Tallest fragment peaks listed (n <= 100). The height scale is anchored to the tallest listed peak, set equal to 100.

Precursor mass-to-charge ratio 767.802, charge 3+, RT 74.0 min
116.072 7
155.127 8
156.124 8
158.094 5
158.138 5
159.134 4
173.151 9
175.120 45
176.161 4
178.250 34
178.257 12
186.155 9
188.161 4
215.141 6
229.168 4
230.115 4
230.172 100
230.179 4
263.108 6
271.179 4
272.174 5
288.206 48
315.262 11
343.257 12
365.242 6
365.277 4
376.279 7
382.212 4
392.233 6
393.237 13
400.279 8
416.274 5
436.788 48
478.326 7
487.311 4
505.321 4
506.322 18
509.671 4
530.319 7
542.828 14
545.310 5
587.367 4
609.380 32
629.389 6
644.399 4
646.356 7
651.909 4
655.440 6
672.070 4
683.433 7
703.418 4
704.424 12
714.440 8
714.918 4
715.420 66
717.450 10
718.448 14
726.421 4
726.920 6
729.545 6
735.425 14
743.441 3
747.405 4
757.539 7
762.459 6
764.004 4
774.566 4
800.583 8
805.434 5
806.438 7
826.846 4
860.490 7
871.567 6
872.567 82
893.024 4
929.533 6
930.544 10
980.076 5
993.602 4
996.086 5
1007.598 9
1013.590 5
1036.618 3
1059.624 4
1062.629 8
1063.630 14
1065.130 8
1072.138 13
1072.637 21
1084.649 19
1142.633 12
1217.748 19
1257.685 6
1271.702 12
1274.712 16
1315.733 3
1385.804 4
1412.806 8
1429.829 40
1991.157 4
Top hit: (+229.16)-LGK(+229.16)DPDK(+229.16)LTTQELR (prob. 99%)
Modifications: a TMT 6/10/11-plex tag on the N-terminus, a TMT 6/10/11-plex tag on K3 and a TMT 6/10/11-plex tag on K7
Theoretical neutral mass: 2300.3672 Da
Backbone bonds with an ion: 11 of 13
Protein's organism: Desulfitobacterium hafniense
Fragment assignments:
* 158.094 = y1-NH3
* 175.120 = y1
* 215.141 = internal-LT
* 230.115 = internal-TQ
* 230.172 = cleaved tag
* 271.179 = y2-NH3
* 288.206 = y2
* 315.262 = a1
* 343.257 = b1
* 400.279 = b2
* 436.788 = b4++
* 530.319 = internal-GK(+229.16)D
* 542.828 = b6++
* 545.310 = y4
* 609.380 = y8++
* 646.356 = y5
* 683.433 = internal-PDK(+229.16)L
* 715.420 = y10++
* 729.545 = a3
* 747.405 = y6
* 757.539 = b3
* 860.490 = y7
* 872.567 = b4
* 980.076 = y13++
* 1007.598 = b12++
* 1084.649 = b6
* 1217.748 = y8
* 1412.806 = y10-NH3
* 1429.829 = y10

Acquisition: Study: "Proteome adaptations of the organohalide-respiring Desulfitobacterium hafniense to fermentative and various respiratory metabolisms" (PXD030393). Sampled organism(s): Desulfitobacterium hafniense DCB-2. Sample conditions: strain: DCB-2; material: cells; extract: OFF-Gel peptide fraction; fraction: 06. The enzyme used for digestion was trypsin. Instrument: Orbitrap Fusion Lumos, HCD.